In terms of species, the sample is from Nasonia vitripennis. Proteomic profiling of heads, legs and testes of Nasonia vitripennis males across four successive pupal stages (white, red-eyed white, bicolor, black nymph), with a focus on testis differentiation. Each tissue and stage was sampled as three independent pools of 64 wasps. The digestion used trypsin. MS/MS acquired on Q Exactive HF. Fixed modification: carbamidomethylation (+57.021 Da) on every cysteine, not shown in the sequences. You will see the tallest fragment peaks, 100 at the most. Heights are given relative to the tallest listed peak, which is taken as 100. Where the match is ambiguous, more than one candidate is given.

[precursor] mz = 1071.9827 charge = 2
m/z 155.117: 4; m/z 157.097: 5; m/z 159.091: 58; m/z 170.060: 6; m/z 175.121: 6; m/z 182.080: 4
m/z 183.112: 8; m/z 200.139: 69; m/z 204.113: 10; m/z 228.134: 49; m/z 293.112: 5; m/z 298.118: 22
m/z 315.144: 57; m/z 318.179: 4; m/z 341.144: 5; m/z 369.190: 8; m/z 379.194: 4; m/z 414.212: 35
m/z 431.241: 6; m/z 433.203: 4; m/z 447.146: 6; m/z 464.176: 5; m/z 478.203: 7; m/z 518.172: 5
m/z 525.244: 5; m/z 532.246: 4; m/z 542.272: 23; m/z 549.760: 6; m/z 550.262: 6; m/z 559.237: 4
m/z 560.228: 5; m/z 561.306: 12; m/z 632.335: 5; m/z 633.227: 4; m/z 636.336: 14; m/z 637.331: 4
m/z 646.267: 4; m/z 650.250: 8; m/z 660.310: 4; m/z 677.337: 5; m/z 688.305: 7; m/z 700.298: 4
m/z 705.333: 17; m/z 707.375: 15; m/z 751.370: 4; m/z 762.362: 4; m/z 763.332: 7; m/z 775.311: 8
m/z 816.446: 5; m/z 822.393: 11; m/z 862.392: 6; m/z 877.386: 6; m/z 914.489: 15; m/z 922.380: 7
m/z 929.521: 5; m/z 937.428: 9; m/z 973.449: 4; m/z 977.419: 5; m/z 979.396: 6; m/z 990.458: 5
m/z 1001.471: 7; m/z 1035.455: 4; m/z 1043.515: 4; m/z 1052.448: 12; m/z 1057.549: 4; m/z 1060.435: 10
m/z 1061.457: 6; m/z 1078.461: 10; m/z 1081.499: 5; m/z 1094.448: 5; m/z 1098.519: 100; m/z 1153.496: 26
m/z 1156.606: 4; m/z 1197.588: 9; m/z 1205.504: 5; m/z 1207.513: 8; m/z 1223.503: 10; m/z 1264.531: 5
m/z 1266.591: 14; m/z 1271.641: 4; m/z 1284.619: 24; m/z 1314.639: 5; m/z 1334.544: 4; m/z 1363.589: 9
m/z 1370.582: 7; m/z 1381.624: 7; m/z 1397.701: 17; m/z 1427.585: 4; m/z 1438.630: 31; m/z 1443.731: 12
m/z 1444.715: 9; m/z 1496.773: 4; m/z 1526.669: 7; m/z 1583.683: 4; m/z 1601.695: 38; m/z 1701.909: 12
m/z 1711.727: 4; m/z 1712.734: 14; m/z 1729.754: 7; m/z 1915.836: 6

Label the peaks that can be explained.
379.194 → y4+
636.336 → y6+
707.375 → y7+
822.393 → y8+
937.428 → y9+
1052.448 → y10+
1153.496 → y11+
1266.591 → y12+
1381.624 → y13+
1438.630 → y14+
1601.695 → y15+
1729.754 → y16+
1915.836 → y17+
228.134 → b2+
414.212 → b3+
542.272 → b4+
705.333 → b5+
762.362 → b6+
877.386 → b7+
990.458 → b8+
157.097 → y2-H2O+
1363.589 → y13-H2O+
1583.683 → y15-H2O+
1711.727 → y16-H2O+
1712.734 → y16-NH3+
525.244 → b4-NH3+
688.305 → b5-NH3+
973.449 → b8-NH3+
200.139 → a2+
677.337 → a5+
315.144 → internal WQ
464.176 → internal QYGD
159.091 → Imm-W

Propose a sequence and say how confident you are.
NIWQYGDITDDDAKEFGVG (prob. 0.99)

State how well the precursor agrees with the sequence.
m/z calculated: 1071.9844. Resulting error: -1.6 ppm.

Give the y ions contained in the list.
y4, y6, y7, y8, y9, y10, y11, y12, y13, y14, y15, y16 and y17.